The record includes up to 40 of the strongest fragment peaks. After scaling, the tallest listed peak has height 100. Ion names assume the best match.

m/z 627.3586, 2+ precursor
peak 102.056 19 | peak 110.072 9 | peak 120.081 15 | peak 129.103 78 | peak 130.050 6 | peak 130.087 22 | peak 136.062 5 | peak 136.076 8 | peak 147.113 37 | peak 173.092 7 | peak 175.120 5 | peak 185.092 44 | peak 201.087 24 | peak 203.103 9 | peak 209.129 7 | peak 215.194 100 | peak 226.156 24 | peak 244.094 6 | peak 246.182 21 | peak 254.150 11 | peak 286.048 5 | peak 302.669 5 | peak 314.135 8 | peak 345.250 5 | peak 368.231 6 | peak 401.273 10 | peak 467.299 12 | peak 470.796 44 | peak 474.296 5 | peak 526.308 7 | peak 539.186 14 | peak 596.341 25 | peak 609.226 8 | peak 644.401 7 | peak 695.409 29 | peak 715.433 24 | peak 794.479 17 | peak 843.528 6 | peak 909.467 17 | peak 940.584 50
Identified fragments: 147.113 is y1 +K | 246.182 is y2 +V | 345.250 is y3 +V | 474.296 is y4 +E | 644.401 is y6 +AV | 715.433 is y7 +A | 843.528 is y8 +K | 940.584 is y9 +P | 470.796 is y9²⁺ | 185.092 is b2 +[Acetyl]-AA | 314.135 is b3 +E | 909.467 is b9 | 129.103 is y1-H2O | 130.087 is y1-NH3 | 526.308 is y10-H2O²⁺ | 368.231 is internal PKAA | 467.299 is internal PKAAV | 596.341 is internal PKAAVE | 102.056 is imm. E
Best hit: [Acetyl]-AAEPKAAVEVVK, probability 0.99
Formula: C56H96N14O18
Calculated mass: 1252.7027 Da
Mass error: -0.0 ppm
Matched intensity: 57%
Backbone bonds with an ion: 9 of 11
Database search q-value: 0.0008
Species: Arabidopsis thaliana
Observed mass: 1252.703 Da

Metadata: This sample is of Arabidopsis thaliana origin. Experimental condition: strain: Col-0; material: leaf (rosette); genotype: wild type; time: 6 weeks; extract: TCA/acetone extract, SCX peptide enrichment. Digest: trypsin. Acquisition instrument: Q Exactive HF-X.